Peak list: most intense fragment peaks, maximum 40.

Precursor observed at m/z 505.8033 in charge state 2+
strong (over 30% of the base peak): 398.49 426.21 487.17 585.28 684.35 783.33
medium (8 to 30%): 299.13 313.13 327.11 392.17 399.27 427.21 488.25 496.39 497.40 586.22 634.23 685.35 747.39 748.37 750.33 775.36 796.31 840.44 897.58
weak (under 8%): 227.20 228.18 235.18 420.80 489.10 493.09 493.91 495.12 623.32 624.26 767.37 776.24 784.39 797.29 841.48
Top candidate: IGGVVPQNVK
Conf.: 0.99
Alternative assignments: none close
Modifications: none | Formula: C45H79N13O13 | Mass error: +0.0 ppm | Matched intensity: 61% | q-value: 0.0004 | Species: Ceratopteris richardii | Observed mass: 1009.592 Da | Order not fixed by the main ion series: Q7-K10
Assigned peaks: 299.13 (a4) | 327.11 (b4) | 392.17 (y7^2+) | 420.80 (y8^2+) | 426.21 (b5) | 427.21 (b5 13C) | 488.25 (y4) | 489.10 (y4 13C) | 585.28 (y5) | 586.22 (y5 13C) | 623.32 (a7) | 634.23 (b7-17) | 684.35 (y6) | 685.35 (y6 13C) | 747.39 (b8-18) | 783.33 (y7) | 784.39 (y7 13C) | 840.44 (y8) | 841.48 (y8 13C) | 897.58 (y9)

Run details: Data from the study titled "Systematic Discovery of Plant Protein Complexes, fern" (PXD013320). Sampled organism(s): Ceratopteris richardii. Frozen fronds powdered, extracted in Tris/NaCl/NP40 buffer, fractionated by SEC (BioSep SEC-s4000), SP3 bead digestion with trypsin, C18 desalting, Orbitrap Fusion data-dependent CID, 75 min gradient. Sample details: run type: fraction series; material: frond extract; extract: native extract, size exclusion chromatography. Cleaved with trypsin. Data acquired on Orbitrap Fusion. The fragment scans are low resolution (about ±0.5 m/z).